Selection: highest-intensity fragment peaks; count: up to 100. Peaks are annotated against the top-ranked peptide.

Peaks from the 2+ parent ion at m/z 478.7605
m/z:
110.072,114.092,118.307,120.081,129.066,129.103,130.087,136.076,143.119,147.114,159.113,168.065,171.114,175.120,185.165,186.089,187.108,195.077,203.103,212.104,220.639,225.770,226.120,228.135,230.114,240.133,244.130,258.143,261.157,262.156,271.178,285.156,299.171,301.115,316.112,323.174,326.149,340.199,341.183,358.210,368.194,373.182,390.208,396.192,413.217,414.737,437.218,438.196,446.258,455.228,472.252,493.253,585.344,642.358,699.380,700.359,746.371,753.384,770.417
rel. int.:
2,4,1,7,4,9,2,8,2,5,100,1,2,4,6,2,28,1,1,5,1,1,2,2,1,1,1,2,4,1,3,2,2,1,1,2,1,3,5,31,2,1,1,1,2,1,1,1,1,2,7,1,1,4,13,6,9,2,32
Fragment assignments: 159.113 a2+ | 770.417 y8+ | 358.210 y3+ | 187.108 b2+ | 699.380 y7+ | 129.103 y1-H2O+ | 472.252 y4+ | 341.183 y3-NH3+ | 212.104 internal NP | 147.114 y1+ | 261.157 y2+ | 129.066 internal AG | 642.358 y6+ | 340.199 y3-H2O+ | 455.228 y4-NH3+ | 130.087 y1-NH3+ | 143.119 internal VA-CO | 228.135 internal LN | 285.156 internal GLN | 171.114 internal VA | 258.143 b3+ | 299.171 internal AGGL | 186.089 internal AGG | 753.384 y8-NH3+ | 326.149 internal NPN | 244.130 y2-NH3+ | 240.133 b3-H2O+
Sequences that fit:
* SVAGGLNPNK | 0.99
Modifications: none
Intensity explained: 77%

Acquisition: The origin of the sample is Triticum aestivum. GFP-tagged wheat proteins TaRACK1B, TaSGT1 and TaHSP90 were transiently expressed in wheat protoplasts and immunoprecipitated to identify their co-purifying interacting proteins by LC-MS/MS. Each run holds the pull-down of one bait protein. Sample conditions: material: protoplasts; genotype: transient expression of TaSGT1-GFP; treatment: bait TaSGT1-GFP; time: 16 h after transfection; extract: immunoprecipitation eluate. Protease used: trypsin. These are HCD spectra.